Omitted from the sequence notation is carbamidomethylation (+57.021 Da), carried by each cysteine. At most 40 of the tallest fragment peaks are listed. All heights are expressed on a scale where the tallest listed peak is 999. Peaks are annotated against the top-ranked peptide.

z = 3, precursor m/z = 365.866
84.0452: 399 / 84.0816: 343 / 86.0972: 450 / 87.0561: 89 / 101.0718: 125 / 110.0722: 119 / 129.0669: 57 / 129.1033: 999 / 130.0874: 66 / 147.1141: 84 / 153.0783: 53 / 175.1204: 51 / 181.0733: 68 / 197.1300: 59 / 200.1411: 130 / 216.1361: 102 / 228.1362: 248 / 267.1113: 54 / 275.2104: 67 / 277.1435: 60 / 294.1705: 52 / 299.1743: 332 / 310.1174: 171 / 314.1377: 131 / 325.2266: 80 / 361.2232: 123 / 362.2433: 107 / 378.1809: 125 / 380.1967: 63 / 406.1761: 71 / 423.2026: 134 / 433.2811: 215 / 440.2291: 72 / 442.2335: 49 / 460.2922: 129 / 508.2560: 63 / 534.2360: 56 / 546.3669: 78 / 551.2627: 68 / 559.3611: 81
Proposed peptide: unassigned

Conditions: Sampled organism(s): Borreliella burgdorferi. Conditions of this sample: run type: fraction series; strain: B31-5A4; extract: total proteome, high pH reversed-phase fractionation; fraction: fraction 14.